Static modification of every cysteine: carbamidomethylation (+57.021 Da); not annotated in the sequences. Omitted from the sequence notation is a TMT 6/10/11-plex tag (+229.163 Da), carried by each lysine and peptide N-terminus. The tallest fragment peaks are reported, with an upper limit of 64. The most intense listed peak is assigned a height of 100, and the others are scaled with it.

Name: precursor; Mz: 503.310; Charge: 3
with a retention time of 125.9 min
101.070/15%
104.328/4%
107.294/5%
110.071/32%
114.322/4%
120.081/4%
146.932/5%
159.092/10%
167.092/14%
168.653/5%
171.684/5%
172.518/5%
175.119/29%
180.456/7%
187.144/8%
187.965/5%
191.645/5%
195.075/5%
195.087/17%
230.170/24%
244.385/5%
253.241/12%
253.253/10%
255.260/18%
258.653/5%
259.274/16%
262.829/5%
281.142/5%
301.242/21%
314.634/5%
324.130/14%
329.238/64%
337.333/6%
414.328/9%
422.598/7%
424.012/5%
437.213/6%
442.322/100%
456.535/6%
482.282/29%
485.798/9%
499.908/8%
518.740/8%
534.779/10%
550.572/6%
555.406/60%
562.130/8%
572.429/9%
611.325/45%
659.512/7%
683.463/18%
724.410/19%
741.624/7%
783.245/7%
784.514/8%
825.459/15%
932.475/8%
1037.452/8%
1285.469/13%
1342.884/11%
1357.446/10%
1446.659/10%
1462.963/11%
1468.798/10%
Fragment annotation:
y1 +R: 175.119
y4 +GHL: 482.282
y5 +E: 611.325
y6 +L: 724.410
y7 +T: 825.459
b1 +V: 329.238
b2 +I: 442.322
b3 +L: 555.406
b4 +Q: 683.463
b5 +T: 784.514
a1: 301.242
a2: 414.328
internal GH-CO: 167.092
internal GH: 195.087
internal EGH: 324.130
internal LEGH: 437.213
imm Q: 101.070
imm H: 110.071
cleaved tag: 230.170
Rank 1: VILQTLEGHLR 99%
Modified residues: only the fixed ones
Explained intensity: 61%
Bonds covered: 8 of 10
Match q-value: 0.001
Residues whose order the peaks leave open: G8-L10

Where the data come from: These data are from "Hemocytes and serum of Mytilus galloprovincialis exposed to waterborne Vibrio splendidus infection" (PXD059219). Source organism: Mytilus galloprovincialis. The peptides come from proteins digested with trypsin. Acquired on LTQ Orbitrap Elite.